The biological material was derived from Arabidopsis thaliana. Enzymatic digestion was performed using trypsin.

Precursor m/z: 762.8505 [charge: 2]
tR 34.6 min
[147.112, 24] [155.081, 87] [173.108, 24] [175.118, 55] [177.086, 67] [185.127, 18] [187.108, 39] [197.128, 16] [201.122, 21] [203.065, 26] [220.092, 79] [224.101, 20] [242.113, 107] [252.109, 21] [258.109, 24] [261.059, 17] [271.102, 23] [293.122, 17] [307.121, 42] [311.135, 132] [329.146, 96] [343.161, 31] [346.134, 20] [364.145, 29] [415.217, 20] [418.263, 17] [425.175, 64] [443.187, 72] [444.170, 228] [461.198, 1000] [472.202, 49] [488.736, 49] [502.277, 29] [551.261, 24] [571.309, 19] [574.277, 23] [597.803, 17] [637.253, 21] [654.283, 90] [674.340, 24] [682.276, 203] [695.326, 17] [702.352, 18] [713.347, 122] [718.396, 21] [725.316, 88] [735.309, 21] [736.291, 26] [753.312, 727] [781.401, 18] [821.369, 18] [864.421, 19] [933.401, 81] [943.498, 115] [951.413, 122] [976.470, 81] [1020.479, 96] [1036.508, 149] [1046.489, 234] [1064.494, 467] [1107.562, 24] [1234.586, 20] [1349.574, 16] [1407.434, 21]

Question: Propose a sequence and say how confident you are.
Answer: SDEVNHAPTIPGSSN
Reliability: high, 99%

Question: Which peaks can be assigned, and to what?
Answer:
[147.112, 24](?) [155.081, 87](int(PG)) [173.108, 24](?) [175.118, 55](?) [177.086, 67](?) [185.127, 18](?) [187.108, 39](?) [197.128, 16](?) [201.122, 21](?) [203.065, 26](b2) [220.092, 79](y2) [224.101, 20](int(PGS-H2O)) [242.113, 107](int(PGS)) [252.109, 21](int(NH)) [258.109, 24](?) [261.059, 17](?) [271.102, 23](?) [293.122, 17](?) [307.121, 42](y3) [311.135, 132](?) [329.146, 96](int(PGSS)) [343.161, 31](int(EVN)) [346.134, 20](y4-H2O) [364.145, 29](y4) [415.217, 20](?) [418.263, 17](?) [425.175, 64](?) [443.187, 72](y5-H2O) [444.170, 228](y5-NH3) [461.198, 1000](y5) [472.202, 49](?) [488.736, 49](?) [502.277, 29](?) [551.261, 24](?) [571.309, 19](?) [574.277, 23](y6) [597.803, 17](?) [637.253, 21](?) [654.283, 90](a6) [674.340, 24](?) [682.276, 203](b6) [695.326, 17](?) [702.352, 18](?) [713.347, 122](?) [718.396, 21](?) [725.316, 88](a7) [735.309, 21](b7-H2O) [736.291, 26](b7-NH3) [753.312, 727](b7) [781.401, 18](?) [821.369, 18](?) [864.421, 19](?) [933.401, 81](b9-H2O) [943.498, 115](?) [951.413, 122](b9) [976.470, 81](?) [1020.479, 96](?) [1036.508, 149](a10) [1046.489, 234](b10-H2O) [1064.494, 467](b10) [1107.562, 24](?) [1234.586, 20](?) [1349.574, 16](?) [1407.434, 21](?)

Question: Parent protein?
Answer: A_IG002N01.4 protein (A_IG002N01.4, O04604), residues 341 to 355; it is shared, with other genes numbering 6.

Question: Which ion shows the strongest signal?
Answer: The ion y5 accounts for m/z 461.198: the last 5 residues (PGSSN), charge 1+.

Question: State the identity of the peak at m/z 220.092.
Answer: It is y2 at m/z 220.092: the last 2 residues (SN), charge 1+.